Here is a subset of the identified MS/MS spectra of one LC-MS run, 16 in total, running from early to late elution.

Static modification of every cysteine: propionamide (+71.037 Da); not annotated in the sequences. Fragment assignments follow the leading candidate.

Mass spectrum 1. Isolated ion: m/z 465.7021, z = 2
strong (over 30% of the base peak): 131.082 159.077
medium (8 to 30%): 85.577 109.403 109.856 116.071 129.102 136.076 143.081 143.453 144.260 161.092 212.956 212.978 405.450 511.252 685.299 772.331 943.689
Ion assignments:
  511.252 y4
  685.299 y5 +C
  772.331 y6 +S
  159.077 b2 +SA
  129.102 y1-H2O
  131.082 a2
  136.076 imm Y
Call: SASCYNSK
Confidence: 0.90
Modified residues: only the fixed ones
Error: -1.8 ppm
Bonds covered: 3 of 7
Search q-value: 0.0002
Protein match: Trimethyllysine dioxygenase, mitochondrial (TMLHE, Q0VC74)

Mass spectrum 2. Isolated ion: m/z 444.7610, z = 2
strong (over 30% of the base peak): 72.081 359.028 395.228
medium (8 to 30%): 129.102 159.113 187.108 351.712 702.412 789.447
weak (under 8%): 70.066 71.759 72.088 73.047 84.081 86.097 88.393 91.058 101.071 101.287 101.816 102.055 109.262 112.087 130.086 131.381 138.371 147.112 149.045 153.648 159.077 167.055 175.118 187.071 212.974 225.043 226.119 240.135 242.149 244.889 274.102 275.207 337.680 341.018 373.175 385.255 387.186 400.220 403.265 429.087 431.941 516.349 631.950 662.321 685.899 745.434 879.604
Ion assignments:
  147.112 y1 +K
  275.207 y2 +K
  403.265 y3 +Q
  516.349 y4 +I
  702.412 y6 +GE
  351.712 y6^2
  789.447 y7 +S
  395.228 y7^2
  187.108 b2 +VS
  373.175 b4 +GE
  129.102 y1-H2O
  130.086 y1-NH3
  385.255 y3-H2O
  226.119 b3-H2O
  159.113 a2
  159.077 GE-CO internal
  187.071 GE internal
  242.149 IQ internal
  274.102 SGE internal
  387.186 SGEI internal
  72.081 imm V
  84.081 imm K-NH3
  86.097 imm L/I
  101.071 imm Q
  102.055 imm E
Call: VSGEIQKK
Confidence: 0.99
Modified residues: none
Error: -0.2 ppm
Bonds covered: 6 of 7
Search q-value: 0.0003
Protein match: 14 kDa phosphohistidine phosphatase (PHPT1, Q32PA4)

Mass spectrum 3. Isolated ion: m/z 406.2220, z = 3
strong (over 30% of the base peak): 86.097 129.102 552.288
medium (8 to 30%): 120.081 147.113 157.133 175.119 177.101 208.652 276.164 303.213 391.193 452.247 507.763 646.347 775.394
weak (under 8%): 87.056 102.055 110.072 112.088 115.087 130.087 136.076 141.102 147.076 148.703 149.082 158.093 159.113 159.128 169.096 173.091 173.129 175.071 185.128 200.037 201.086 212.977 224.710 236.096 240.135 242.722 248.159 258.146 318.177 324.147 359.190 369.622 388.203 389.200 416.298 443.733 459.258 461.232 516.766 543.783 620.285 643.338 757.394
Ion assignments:
  175.119 y1 +R
  303.213 y2 +K
  416.298 y3 +L
  208.652 y3^2
  646.347 y5 +DD
  775.394 y6 +E
  388.203 y6^2
  452.247 y7^2 +K
  516.766 y8^2 +E
  552.288 y9^2 +A
  185.128 b2 +IA
  158.093 y1-NH3
  443.733 y7-NH3^2
  507.763 y8-H2O^2
  157.133 a2
  173.091 AE-CO internal
  201.086 AE internal
  240.135 EK-H2O internal
  258.146 EK internal
  86.097 imm L/I
  102.055 imm E
  112.088 imm R-NH3
Call: IAEKEDDLKR
Confidence: 0.99
Modified residues: none
Error: -1.4 ppm
Bonds covered: 8 of 9
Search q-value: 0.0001
Protein match: Golgin A4 (GOLGA4, A0A3Q1N365)

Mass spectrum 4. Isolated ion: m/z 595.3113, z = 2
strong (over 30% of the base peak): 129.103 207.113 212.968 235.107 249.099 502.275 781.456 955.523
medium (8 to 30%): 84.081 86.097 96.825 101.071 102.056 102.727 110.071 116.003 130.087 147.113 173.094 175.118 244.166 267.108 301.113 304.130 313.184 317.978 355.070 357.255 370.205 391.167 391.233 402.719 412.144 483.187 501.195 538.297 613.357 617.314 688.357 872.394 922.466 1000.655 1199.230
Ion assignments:
  147.113 y1 +K
  244.166 y2 +P
  781.456 y8
  391.233 y8^2
  955.523 y10 +SS
  235.107 b2 +SF
  129.103 y1-H2O
  130.087 y1-NH3
  304.130 b3-H2O
  207.113 a2
  538.297 PAGPSK internal
  84.081 imm K-NH3
Call: SFSSPAGPSKPK
Confidence: 0.90
Modified residues: none
Error: -4.9 ppm
Bonds covered: 4 of 11
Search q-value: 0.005
Protein match: Tether containing UBX domain for GLUT4 (ASPSCR1, A5PK76)

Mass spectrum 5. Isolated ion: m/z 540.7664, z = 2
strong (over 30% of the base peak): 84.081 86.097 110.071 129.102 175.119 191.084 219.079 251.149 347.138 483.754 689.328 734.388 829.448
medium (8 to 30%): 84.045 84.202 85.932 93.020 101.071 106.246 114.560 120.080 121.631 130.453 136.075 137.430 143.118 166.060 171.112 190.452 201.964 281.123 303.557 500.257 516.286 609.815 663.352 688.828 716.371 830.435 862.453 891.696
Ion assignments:
  175.119 y1 +R
  516.286 y4 +QNV
  663.352 y5 +F
  734.388 y6 +A
  862.453 y7 +Q
  219.079 b2 +M[Oxidation]A
  347.138 b3 +Q
  191.084 a2
  84.045 imm Q-NH3
  101.071 imm Q
  120.080 imm F
Call: M[Oxidation]AQAFQNVR
Confidence: 0.99
Modified residues: oxidation on M1
Error: +0.0 ppm
Bonds covered: 5 of 8
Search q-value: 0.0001
Protein match: Angiopoietin-1 receptor (TEK, Q06807)

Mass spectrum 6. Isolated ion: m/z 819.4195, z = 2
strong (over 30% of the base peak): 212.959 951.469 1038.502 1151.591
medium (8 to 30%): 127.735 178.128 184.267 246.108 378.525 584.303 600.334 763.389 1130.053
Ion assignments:
  763.389 y8
  951.469 y10 +ST
  1038.502 y11 +S
  1151.591 y12 +L
  246.108 b3 +TGS
  600.334 b6 +LQL
Call: TGSLQLSSTSAGNSSLK
Confidence: 0.90
Modified residues: none
Error: -1.4 ppm
Bonds covered: 5 of 16
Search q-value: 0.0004
Protein match: Cordon-bleu WH2 repeat protein like 1 (COBLL1, A0A3Q1NNE9)

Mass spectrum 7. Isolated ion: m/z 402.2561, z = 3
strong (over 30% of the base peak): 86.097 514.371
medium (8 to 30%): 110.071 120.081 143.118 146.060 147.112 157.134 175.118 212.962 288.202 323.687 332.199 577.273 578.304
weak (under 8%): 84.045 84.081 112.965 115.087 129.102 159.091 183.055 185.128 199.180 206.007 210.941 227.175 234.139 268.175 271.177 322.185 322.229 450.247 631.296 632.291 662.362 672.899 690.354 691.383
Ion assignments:
  175.118 y1 +R
  288.202 y2 +L
  514.371 y4 +LL
  185.128 b2 +AI
  322.185 b3 +H
  450.247 b4 +Q
  578.304 b5 +Q
  691.383 b6 +I
  271.177 y2-NH3
  157.134 a2
  199.180 IL-CO internal
  227.175 IL internal
  84.045 imm Q-NH3
  86.097 imm L/I
  110.071 imm H
Call: AIHQQILLLR
Confidence: 0.99
Modified residues: none
Error: +1.1 ppm
Bonds covered: 7 of 9
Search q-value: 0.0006
Protein match: TBC1 domain family member 4 (TBC1D4, E1BPA1)

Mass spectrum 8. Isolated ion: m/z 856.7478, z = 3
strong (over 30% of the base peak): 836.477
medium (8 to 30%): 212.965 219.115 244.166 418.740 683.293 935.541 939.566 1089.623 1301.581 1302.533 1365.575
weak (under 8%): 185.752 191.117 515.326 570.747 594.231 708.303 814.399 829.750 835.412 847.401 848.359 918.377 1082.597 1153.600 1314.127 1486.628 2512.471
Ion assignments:
  515.326 y5
  836.477 y8 +PSH
  418.740 y8^2
  935.541 y9 +V
  1082.597 y10 +M[Oxidation]
  1153.600 y11 +A
  1302.533 b10
  708.303 b11^2 +L
  1486.628 b12 +A
  835.412 p-CH4SO^3
Call: KSVDDYQECYLAM[Oxidation]VPSHAVVAR
Confidence: 0.90
Modified residues: oxidation on M13
Error: +2.6 ppm
Bonds covered: 6 of 21
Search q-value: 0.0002
Protein match: Serotransferrin (TF, Q29443)

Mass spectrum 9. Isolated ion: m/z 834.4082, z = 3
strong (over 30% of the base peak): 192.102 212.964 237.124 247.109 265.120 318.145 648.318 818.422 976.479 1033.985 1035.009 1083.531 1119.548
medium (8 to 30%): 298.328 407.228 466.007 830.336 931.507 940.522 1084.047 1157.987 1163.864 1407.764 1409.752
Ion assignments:
  648.318 y6
  818.422 y8 +GI
  931.507 y9 +L
  976.479 y18^2
  1033.985 y19^2 +D
  1083.531 y20^2 +V
  265.120 b2 +YT
  247.109 b2-H2O
  318.145 b3-H2O
  237.124 a2
Call: YTAVDGEDDKPHEILGIPSDTTK
Confidence: 0.90
Modified residues: none
Error: +2.3 ppm
Bonds covered: 7 of 22
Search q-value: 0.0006
Protein match: Receptor-type tyrosine-protein phosphatase delta (PTPRD, A0A3Q1LUB1)

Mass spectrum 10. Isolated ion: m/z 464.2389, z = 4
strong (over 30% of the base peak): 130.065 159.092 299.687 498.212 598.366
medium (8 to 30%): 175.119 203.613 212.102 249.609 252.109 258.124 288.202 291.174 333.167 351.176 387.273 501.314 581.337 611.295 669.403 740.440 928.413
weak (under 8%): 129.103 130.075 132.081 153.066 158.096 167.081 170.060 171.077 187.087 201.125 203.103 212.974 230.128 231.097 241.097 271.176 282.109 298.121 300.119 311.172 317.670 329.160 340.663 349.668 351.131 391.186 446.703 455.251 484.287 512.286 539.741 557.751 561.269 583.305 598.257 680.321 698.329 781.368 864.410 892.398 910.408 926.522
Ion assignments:
  175.119 y1 +R
  288.202 y2 +L
  387.273 y3 +V
  501.314 y4 +N
  598.366 y5 +P
  299.687 y5^2
  669.403 y6 +A
  740.440 y7 +A
  926.522 y8 +W
  252.109 b2 +HN
  351.176 b3 +V
  498.212 b4 +M[Oxidation]
  249.609 b4^2
  611.295 b5 +I
  698.329 b6 +S
  349.668 b6^2
  928.413 b8 +TE
  557.751 b9^2 +W
  271.176 y2-NH3
  484.287 y4-NH3
  581.337 y5-NH3
  291.174 y5-NH3^2
  455.251 y8-NH3^2
  333.167 b3-H2O
  241.097 b4-NH3^2
  680.321 b6-H2O
  340.663 b6-H2O^2
  781.368 b7-H2O
  391.186 b7-H2O^2
  910.408 b8-H2O
  583.305 a5
  201.125 IS internal
  203.103 TE-CO internal
  212.102 PN internal
  230.128 WA-CO internal
  231.097 TE internal
  258.124 WA internal
  311.172 PNV internal
  329.160 WAA internal
  159.092 imm W
Call: HNVM[Oxidation]ISTEWAAPNVLR
Confidence: 0.99
Modified residues: oxidation on M4
Error: +0.6 ppm
Bonds covered: 13 of 15
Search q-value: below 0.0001
Protein match: Methanethiol oxidase (SELENBP1, Q2KJ32)

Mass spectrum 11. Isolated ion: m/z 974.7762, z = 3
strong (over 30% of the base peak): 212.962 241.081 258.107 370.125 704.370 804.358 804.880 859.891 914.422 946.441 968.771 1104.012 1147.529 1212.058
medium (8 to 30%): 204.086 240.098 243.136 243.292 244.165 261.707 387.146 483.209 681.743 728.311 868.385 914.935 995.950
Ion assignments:
  704.370 y6
  804.358 y15^2
  868.385 y16^2 +Q
  946.441 y18^2 +GV
  1104.012 y21^2 +TDV
  1147.529 y22^2 +S
  1212.058 y23^2 +E
  258.107 b2 +QE
  387.146 b3 +E
  859.891 y16-NH3^2
  240.098 b2-H2O
  241.081 b2-NH3
  370.125 b3-NH3
  483.209 b4-NH3
  968.771 p-H2O^3
Call: QEELESTDVGVQGGAFEGTHM[Oxidation]GPFVER
Confidence: 0.90
Modified residues: oxidation on M21
Error: -2.4 ppm
Bonds covered: 9 of 26
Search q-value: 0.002
Protein match: EH-domain containing 2 (EHD2, Q2KJ47)

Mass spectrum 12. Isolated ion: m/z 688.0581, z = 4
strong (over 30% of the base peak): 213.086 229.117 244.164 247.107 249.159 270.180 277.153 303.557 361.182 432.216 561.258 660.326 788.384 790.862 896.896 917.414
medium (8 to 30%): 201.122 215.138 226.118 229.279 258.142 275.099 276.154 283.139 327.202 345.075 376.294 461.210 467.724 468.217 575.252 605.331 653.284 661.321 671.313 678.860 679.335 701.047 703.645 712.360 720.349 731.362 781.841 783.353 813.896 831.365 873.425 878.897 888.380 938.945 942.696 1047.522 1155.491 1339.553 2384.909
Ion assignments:
  361.182 y3 +GER
  432.216 y4 +A
  561.258 y5 +E
  660.326 y6 +V
  731.362 y7 +A
  788.384 y8 +G
  277.153 b2 +IY
  249.159 a2
Call: IYFAGTETATHWSGYM[Oxidation]EGAVEAGER
Confidence: 0.90
Modified residues: oxidation on M16
Error: -3.4 ppm
Bonds covered: 7 of 24
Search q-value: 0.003
Protein match: Amine oxidase [flavin-containing] B (MAOB, P56560)

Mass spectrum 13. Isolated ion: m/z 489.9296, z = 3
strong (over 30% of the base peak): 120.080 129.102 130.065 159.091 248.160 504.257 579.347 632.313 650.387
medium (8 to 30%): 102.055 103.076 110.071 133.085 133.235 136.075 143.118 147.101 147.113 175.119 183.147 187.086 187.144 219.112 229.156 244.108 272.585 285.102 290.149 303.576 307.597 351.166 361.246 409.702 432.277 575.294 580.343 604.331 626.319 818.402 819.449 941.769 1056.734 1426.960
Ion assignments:
  147.113 y1 +K
  248.160 y2 +T
  361.246 y3 +L
  432.277 y4 +A
  579.347 y5 +F
  650.387 y6 +A
  504.257 b4
  575.294 b5 +A
  632.313 b6 +G
  818.402 b7 +W
  409.702 b7^2
  129.102 y1-H2O
  819.449 y7-NH3
  219.112 AF internal
  244.108 GW internal
  290.149 AFA internal
  102.055 imm E
  120.080 imm F
  159.091 imm W
Call: RAFEAGWAFALTK
Confidence: 0.99
Modified residues: none
Error: -0.0 ppm
Bonds covered: 9 of 12
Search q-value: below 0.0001
Protein match: Dihydropyrimidine dehydrogenase [NADP(+)] (DPYD, Q28007)

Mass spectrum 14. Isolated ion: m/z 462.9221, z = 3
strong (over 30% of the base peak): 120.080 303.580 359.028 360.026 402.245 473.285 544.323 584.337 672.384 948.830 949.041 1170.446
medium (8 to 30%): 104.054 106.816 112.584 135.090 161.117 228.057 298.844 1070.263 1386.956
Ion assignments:
  402.245 y4
  473.285 y5 +A
  544.323 y6 +A
  672.384 y7 +Q
  584.337 b6
  104.054 imm M
Call: SGVQVLMQAAGLGR
Confidence: 0.90
Modified residues: none
Error: -0.3 ppm
Bonds covered: 5 of 13
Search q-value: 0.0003
Protein match: Solute carrier family 12 member 3 (SLC12A3, F1MD59)

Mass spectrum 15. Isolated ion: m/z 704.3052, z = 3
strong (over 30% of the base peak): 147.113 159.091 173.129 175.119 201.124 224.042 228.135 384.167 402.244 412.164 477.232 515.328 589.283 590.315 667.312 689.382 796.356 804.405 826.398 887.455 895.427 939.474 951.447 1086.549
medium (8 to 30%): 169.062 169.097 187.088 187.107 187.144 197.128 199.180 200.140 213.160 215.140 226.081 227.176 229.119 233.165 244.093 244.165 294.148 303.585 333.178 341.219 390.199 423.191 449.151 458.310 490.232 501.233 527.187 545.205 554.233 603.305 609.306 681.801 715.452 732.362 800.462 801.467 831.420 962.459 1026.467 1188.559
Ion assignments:
  147.113 y1 +K
  333.178 y3 +GE
  390.199 y4 +G
  477.232 y5 +S
  590.315 y6 +L
  689.382 y7 +V
  804.405 y8 +D
  951.447 y9 +M[Oxidation]
  244.093 b3 +EGG
  545.205 b5 +WD
  187.088 y4-NH3^2
  1188.559 y11-CH4SO
  681.801 y12-H2O^2
  169.062 b2-H2O
  226.081 b3-H2O
  412.164 b4-H2O
  527.187 b5-H2O
  449.151 DWM[Oxidation] internal
  159.091 imm W
Call: EGGWDSVQDWM[Oxidation]DVLSGGEK
Confidence: 0.99
Modified residues: oxidation on M11
Error: -0.6 ppm
Bonds covered: 10 of 18
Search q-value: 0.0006
Protein match: ATP binding cassette subfamily D member 3 (ABCD3, A0A3Q1LG95)

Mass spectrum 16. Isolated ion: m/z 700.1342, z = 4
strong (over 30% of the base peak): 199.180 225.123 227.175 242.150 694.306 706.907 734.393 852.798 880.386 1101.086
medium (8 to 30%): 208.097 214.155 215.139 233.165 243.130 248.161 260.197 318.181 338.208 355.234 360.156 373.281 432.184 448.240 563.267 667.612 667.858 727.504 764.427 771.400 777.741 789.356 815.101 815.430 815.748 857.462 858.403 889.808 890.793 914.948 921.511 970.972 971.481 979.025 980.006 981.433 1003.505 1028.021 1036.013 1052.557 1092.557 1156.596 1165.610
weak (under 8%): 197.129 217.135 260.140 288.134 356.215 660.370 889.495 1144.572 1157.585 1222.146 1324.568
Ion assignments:
  260.197 y2 +IK
  373.281 y3 +L
  727.504 y6 +LQI
  706.907 y12^2
  764.427 y13^2 +D
  857.462 y14^2 +W
  921.511 y15^2 +K
  979.025 y16^2 +D
  1052.557 y17^2 +F
  1101.086 y18^2 +P
  734.393 y18^3
  1165.610 y19^2 +E
  1222.146 y20^2 +L
  815.101 y20^3
  852.798 y21^3 +L
  242.150 b2 +LQ
  355.234 b3 +L
  1036.013 b17^2
  1092.557 b18^2 +L
  771.400 b19^3 +Q
  225.123 b2-NH3
  338.208 b3-NH3
  214.155 a2
  199.180 LL-CO internal
  227.175 LL internal
  360.156 PFD internal
  789.356 PFDKWD internal
  815.430 y20^3 isotope
Call: LQLLEPFDKWDGRDLEDLQILIK
Confidence: 0.99
Modified residues: none
Error: +0.5 ppm
Bonds covered: 15 of 22
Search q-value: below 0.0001
Protein match: Aconitate hydratase, mitochondrial (ACO2, P20004)
Likely interfering peptide: AVFIQTLDDLTWMDAETK, 3+, precursor 699.68. Ions: y2 248.161, b3 318.181, y4 448.240, y5 563.267, b6 660.370, y6 694.306, y7 880.386, y8 981.433, b9 1003.505, y11 1324.568

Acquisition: Material from Bos taurus was analysed. Kidney cortex and medulla powder was lysed, separated by SDS-PAGE, and each lane cut into 10 slices for in-gel trypsin digestion. Peptides were run on EASY-nLC 1200 C18 nanoLC with a Q Exactive HF Orbitrap; slice data merged per animal. Experimental condition: strain: German Holstein; material: kidney cortex and medulla; medium: total mixed ration, 15% crude protein. Protein digestion was performed with trypsin. MS used: Q Exactive HF.